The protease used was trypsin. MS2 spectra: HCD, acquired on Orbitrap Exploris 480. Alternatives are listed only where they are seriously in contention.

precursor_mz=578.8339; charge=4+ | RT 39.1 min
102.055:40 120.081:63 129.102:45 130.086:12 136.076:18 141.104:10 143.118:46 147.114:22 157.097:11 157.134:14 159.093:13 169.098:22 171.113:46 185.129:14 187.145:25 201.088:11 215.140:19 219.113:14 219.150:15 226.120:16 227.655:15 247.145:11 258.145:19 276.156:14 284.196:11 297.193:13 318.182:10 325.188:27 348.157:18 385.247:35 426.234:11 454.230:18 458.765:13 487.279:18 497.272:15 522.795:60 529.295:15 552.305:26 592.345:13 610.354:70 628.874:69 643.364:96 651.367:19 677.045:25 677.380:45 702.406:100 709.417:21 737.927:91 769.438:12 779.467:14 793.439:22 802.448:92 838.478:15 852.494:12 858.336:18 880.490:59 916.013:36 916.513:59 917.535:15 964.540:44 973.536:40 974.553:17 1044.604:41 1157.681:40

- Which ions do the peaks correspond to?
  147.114 is y1 +K; 276.156 is y2 +E; 552.305 is y4 +YI; 651.367 is y5 +V; 779.467 is y6 +K; 916.513 is y7 +H; 458.765 is y7²⁺; 973.536 is y8 +G; 487.279 is y8²⁺; 325.188 is y8³⁺; 1044.604 is y9 +A; 522.795 is y9²⁺; 1157.681 is y10 +L; 628.874 is y11²⁺ +V; 702.406 is y12²⁺ +F; 737.927 is y13²⁺ +A; 802.448 is y14²⁺ +E; 880.490 is y16²⁺ +GV; 916.013 is y17²⁺ +A; 964.540 is y18²⁺ +P; 643.364 is y18³⁺; 677.045 is y19³⁺ +T; 171.113 is b2 +VA; 284.196 is b3 +I; 385.247 is b4 +T; 610.354 is b7 +PAG; 709.417 is b8 +V; 838.478 is b9 +E; 129.102 is y1-H2O; 130.086 is y1-NH3; 258.145 is y2-H2O; 793.439 is y14-H2O²⁺; 592.345 is b7-H2O; 143.118 is a2; 141.104 is internal PA-CO; 157.097 is internal GV; 157.134 is internal AI-CO; 169.098 is internal PA; 185.129 is internal AI; 187.145 is internal IT-CO; 201.088 is internal EA; 215.140 is internal IT; 219.113 is internal AF; 219.150 is internal FV-CO; 226.120 is internal PAG; 247.145 is internal FV; 318.182 is internal AFV; 348.157 is internal EAF; 454.230 is internal PAGVE; 102.055 is imm(E); 120.081 is imm(F); 136.076 is imm(Y); 677.380 is y19³⁺ iso1

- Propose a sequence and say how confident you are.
  VAITPAGVEAFVLAGHKVYIEK
Confidence: 99%